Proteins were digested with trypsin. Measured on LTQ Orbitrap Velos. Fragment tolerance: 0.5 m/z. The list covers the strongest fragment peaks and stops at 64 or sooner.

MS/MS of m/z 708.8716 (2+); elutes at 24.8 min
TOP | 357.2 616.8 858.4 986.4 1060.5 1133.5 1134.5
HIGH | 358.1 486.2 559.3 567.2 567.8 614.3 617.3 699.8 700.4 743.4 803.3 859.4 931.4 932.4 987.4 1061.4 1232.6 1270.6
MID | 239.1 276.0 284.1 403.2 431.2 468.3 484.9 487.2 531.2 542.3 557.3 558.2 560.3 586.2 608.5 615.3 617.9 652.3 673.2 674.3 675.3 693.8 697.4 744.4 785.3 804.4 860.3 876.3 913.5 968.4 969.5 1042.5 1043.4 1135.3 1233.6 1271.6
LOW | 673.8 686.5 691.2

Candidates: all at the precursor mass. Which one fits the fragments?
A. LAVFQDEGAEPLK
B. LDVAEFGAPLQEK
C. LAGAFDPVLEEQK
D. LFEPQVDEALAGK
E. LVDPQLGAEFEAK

LAVFQDEGAEPLK (A).

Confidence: almost certain, 99%
Ion assignments:
  284.1 b3
  357.2 y3
  358.1 y3 M+1
  403.2 a4
  431.2 b4
  468.3 y4-H2O
  486.2 y4
  487.2 y4 M+1
  531.2 a5
  542.3 b5-NH3
  557.3 y5
  559.3 b5
  560.3 b5 M+1
  567.2 y10++
  614.3 y6
  615.3 y6 M+1
  616.8 y11++
  652.3 y12++
  674.3 b6
  675.3 b6 M+1
  699.8 precursor-H2O++
  743.4 y7
  744.4 y7 M+1
  785.3 b7-H2O
  803.3 b7
  804.4 b7 M+1
  858.4 y8
  859.4 y8 M+1
  913.5 b9-H2O
  931.4 b9
  932.4 b9 M+1
  968.4 y9-H2O
  986.4 y9
  987.4 y9 M+1
  1042.5 b10-H2O
  1060.5 b10
  1061.4 b10 M+1
  1133.5 y10
  1134.5 y10 M+1
  1232.6 y11
  1233.6 y11 M+1
  1270.6 b12
  1271.6 b12 M+1